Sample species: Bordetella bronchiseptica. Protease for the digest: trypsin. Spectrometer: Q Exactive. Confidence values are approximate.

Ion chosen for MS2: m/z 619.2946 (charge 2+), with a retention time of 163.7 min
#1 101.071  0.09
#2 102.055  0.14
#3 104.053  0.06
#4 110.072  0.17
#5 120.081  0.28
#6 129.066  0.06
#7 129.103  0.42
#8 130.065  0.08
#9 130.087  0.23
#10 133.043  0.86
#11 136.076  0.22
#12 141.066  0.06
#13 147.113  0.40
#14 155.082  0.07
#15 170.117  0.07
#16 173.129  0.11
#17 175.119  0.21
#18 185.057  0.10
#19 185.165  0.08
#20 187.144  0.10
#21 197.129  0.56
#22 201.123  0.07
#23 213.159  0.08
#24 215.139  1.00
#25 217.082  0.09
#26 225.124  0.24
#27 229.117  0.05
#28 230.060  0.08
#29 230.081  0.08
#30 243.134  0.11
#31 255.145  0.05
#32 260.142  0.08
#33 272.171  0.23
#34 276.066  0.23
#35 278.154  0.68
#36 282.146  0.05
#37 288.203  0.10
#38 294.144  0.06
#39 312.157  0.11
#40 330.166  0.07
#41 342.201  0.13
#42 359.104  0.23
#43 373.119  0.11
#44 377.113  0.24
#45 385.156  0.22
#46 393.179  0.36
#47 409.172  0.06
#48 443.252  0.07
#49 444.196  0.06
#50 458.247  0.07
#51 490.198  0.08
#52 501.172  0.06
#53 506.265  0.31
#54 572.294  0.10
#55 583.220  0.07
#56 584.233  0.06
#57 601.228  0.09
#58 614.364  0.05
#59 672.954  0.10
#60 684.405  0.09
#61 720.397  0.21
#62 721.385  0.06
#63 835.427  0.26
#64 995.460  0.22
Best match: ELC(cam)DTILDMK (99%)
PTMs: carbamidomethylation on C3; Chemical formula: C51H88N12O19S2; Matched intensity: 65%; Backbone bonds with an ion: 7 of 9; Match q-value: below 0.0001; Species: Bordetella bronchiseptica; Measured neutral mass: 1236.575 Da; Stretches of unproven order: E1-L2, T5-I6
Ion assignments:
#1 101.071  0.09 n/a
#2 102.055  0.14 a1
#3 104.053  0.06 imm M
#4 110.072  0.17 n/a
#5 120.081  0.28 n/a
#6 129.066  0.06 n/a
#7 129.103  0.42 y1-H2O
#8 130.065  0.08 n/a
#9 130.087  0.23 y1-NH3
#10 133.043  0.86 imm C(cam)
#11 136.076  0.22 n/a
#12 141.066  0.06 n/a
#13 147.113  0.40 y1
#14 155.082  0.07 n/a
#15 170.117  0.07 n/a
#16 173.129  0.11 n/a
#17 175.119  0.21 n/a
#18 185.057  0.10 n/a
#19 185.165  0.08 n/a
#20 187.144  0.10 n/a
#21 197.129  0.56 n/a
#22 201.123  0.07 internal-LD-CO
#23 213.159  0.08 n/a
#24 215.139  1.00 a2
#25 217.082  0.09 internal-DT
#26 225.124  0.24 b2-H2O
#27 229.117  0.05 internal-LD
#28 230.060  0.08 n/a
#29 230.081  0.08 n/a
#30 243.134  0.11 b2
#31 255.145  0.05 n/a
#32 260.142  0.08 y2-H2O
#33 272.171  0.23 n/a
#34 276.066  0.23 internal-C(cam)D
#35 278.154  0.68 y2
#36 282.146  0.05 n/a
#37 288.203  0.10 n/a
#38 294.144  0.06 n/a
#39 312.157  0.11 internal-DTI-H2O
#40 330.166  0.07 internal-DTI
#41 342.201  0.13 internal-ILD
#42 359.104  0.23 internal-C(cam)DT-H2O
#43 373.119  0.11 n/a
#44 377.113  0.24 internal-C(cam)DT
#45 385.156  0.22 b3-H2O
#46 393.179  0.36 y3
#47 409.172  0.06 n/a
#48 443.252  0.07 internal-DTIL
#49 444.196  0.06 n/a
#50 458.247  0.07 n/a
#51 490.198  0.08 internal-LC(cam)DT
#52 501.172  0.06 n/a
#53 506.265  0.31 y4
#54 572.294  0.10 n/a
#55 583.220  0.07 n/a
#56 584.233  0.06 n/a
#57 601.228  0.09 b5-H2O
#58 614.364  0.05 n/a
#59 672.954  0.10 n/a
#60 684.405  0.09 n/a
#61 720.397  0.21 y6
#62 721.385  0.06 n/a
#63 835.427  0.26 y7
#64 995.460  0.22 y8